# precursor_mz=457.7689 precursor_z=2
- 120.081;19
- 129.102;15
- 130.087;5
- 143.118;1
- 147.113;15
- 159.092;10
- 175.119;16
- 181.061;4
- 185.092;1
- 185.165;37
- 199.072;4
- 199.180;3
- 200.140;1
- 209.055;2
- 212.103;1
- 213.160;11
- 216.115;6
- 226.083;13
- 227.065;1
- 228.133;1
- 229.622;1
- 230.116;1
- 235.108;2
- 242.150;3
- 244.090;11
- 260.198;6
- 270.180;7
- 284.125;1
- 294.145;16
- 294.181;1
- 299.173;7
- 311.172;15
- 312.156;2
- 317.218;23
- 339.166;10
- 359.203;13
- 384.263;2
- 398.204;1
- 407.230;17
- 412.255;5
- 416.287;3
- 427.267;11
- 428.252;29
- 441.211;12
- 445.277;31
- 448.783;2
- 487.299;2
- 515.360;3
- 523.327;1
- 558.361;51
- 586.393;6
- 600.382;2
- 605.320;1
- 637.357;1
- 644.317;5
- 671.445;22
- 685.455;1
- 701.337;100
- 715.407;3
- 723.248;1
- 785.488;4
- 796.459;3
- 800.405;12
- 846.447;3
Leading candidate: ENIIQGLK (secure)
Precursor error: -0.0 ppm
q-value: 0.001
From protein: Uncharacterized protein LOC113509031 (LOC113509031, A0A7E5X654)
Position in protein: 122-129
Measured neutral mass: 913.523 Da
Annotation: 147.113 y1, 260.198 y2, 317.218 y3, 445.277 y4, 558.361 y5, 671.445 y6, 785.488 y7, 244.090 b2, 129.102 y1-H2O, 130.087 y1-NH3, 427.267 y4-H2O, 428.252 y4-NH3, 226.083 b2-H2O, 227.065 b2-NH3, 339.166 b3-H2O, 299.173 IQG internal, 412.255 IIQG internal

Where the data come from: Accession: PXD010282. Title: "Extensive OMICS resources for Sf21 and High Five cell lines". The study covers Spodoptera frugiperda and Trichoplusia ni. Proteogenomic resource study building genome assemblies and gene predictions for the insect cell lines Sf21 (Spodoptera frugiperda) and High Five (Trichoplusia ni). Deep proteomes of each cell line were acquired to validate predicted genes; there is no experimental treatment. The sample: strain: High Five; material: cells; extract: tryptic peptides, high pH reversed-phase prefractionated; method: MaxQuant Andromeda peak list, HCD FTMS. Digestion was done with trypsin. Fragments with a clear isotope pattern were recalculated as singly charged ions.